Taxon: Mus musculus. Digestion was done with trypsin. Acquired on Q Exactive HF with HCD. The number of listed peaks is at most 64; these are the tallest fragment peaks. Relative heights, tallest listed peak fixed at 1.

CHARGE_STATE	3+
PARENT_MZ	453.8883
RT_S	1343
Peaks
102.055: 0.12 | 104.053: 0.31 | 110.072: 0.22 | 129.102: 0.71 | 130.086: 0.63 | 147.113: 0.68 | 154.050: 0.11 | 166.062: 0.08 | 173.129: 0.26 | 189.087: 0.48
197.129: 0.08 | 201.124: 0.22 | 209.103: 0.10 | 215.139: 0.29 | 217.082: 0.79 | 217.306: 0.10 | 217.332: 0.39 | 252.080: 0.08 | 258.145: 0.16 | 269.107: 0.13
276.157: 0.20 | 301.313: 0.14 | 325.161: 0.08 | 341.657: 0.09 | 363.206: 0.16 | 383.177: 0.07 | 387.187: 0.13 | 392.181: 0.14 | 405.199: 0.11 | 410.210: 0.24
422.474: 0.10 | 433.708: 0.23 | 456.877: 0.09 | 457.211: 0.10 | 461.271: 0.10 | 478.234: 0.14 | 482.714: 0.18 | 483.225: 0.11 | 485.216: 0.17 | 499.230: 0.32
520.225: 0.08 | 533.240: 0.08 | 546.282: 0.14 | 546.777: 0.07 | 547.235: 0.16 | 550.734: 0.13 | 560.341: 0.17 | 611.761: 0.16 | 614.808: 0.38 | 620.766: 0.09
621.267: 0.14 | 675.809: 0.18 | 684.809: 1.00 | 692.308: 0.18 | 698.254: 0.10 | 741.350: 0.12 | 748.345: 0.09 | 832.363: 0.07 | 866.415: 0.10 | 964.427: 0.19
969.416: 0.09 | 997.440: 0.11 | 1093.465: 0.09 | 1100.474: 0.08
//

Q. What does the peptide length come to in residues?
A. Residues: 11.

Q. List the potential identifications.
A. MHRQETVDCLK (prob. 99%)

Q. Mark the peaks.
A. Imm-E 102.055, Imm-M 104.053, Imm-H 110.072, y1-H2O 129.102, y1-NH3 130.086, y1 147.113, b2 269.107, b5 2+ 341.657, y3 363.206, b6-H2O 2+ 383.177, b6 2+ 392.181, y10 3+ 410.210, y4 478.234, b8 2+ 499.230, y9 2+ 546.282, b9 2+ 550.734, y10 2+ 614.808